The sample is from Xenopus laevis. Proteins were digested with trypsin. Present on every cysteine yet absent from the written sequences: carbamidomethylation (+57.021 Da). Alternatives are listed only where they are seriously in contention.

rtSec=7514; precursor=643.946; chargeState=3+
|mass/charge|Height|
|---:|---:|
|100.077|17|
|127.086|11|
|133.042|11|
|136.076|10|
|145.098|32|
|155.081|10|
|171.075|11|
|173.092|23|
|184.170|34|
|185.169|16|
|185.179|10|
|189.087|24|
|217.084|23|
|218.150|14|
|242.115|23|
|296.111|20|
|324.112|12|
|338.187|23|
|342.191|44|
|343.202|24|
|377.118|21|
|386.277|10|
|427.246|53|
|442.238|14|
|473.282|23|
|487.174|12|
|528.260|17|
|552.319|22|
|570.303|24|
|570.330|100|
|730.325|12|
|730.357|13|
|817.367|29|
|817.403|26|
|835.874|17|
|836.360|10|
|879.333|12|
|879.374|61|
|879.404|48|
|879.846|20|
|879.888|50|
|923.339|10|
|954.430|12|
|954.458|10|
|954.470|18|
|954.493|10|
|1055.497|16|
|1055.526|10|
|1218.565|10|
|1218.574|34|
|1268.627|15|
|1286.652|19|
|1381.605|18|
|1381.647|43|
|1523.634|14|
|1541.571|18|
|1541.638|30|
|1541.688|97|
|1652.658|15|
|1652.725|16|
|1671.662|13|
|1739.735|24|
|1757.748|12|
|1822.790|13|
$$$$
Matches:
1. ATSECYYTHSCPPGTAK	99%
Modifications: only the fixed ones
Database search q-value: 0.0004
Observed mass: 1928.816 Da
Fragment matches: 133.042 [immonium C(cam)] | 136.076 [immonium Y] | 145.098 [a2] | 155.081 [b2-H2O] | 173.092 [b2] | 218.150 [y2] | 242.115 [b3-H2O] | 377.118 [SEC internal] | 473.282 [y5] | 487.174 [CYY internal] | 528.260 [y10^2] | 552.319 [y6-H2O] | 570.330 [y6] | 730.357 [y7] | 817.403 [y8] | 835.874 [y14^2] | 879.374 [y15^2] | 879.888 [y15^2 isotope] | 954.458 [y9] | 1055.497 [y10] | 1218.565 [y11] | 1381.605 [y12] | 1523.634 [y13-H2O] | 1541.638 [y13] | 1652.658 [y14-H2O] | 1739.735 [y15-H2O] | 1757.748 [y15]